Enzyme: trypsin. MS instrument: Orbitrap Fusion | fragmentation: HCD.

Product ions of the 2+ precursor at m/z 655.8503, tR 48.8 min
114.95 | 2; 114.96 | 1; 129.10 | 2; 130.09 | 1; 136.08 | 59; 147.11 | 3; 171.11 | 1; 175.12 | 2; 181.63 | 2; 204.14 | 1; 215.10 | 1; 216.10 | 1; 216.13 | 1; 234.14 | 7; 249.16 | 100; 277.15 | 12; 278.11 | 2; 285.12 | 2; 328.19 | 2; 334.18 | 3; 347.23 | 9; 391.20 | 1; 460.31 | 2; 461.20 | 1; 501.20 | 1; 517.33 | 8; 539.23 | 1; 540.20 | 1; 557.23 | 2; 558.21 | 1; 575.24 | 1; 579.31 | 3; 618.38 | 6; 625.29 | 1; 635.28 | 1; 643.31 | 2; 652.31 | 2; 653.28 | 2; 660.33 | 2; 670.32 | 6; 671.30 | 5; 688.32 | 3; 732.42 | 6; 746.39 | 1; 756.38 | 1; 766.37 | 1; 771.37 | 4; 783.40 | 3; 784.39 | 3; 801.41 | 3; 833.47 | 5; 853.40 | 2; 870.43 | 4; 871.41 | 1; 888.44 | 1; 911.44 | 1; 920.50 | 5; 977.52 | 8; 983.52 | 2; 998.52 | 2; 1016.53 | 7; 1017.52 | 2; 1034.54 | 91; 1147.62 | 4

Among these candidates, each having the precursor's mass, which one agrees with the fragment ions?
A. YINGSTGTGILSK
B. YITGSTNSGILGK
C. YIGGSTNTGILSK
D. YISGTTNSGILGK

C
Matched ions (b and y): 11 for A, 5 for B, 15 for C and 5 for D.

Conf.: very strong
Assigned peaks: 249.16 a2, 1034.54 y11, 136.08 immonium Y, 277.15 b2, 347.23 y3, 977.52 y10, 517.33 y5, 234.14 y2, 1016.53 y11-H2O, 732.42 y7, 618.38 y6, 833.47 y8, 920.50 y9, 1147.62 y12, 334.18 b3, 147.11 y1, 1017.52 y11-NH3, 460.31 y4, 129.10 y1-H2O, 171.11 int. IG, 216.10 int. TN, 391.20 b4, 130.09 y1-NH3, 216.13 y2-H2O